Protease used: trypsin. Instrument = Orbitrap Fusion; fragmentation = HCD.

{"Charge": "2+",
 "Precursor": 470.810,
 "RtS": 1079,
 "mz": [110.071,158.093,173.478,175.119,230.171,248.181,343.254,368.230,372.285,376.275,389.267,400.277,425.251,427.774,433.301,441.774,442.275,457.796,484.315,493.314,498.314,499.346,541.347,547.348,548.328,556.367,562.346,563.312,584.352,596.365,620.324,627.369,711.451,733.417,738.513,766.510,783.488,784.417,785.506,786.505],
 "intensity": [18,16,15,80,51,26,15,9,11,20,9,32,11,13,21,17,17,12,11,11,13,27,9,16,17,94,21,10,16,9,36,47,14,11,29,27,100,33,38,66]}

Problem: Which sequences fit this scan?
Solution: (+229.16)-GLVGPLR - 90%

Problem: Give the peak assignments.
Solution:
y1 175.119
y4 442.275
y5 541.347
b2 400.277
b3 499.346
b4 556.367
b6 766.510
y1-NH3 158.093
y3-NH3 368.230
y4-NH3 425.251
a2 372.285
a6 738.513
whole tag 230.171

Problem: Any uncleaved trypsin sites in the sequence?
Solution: None.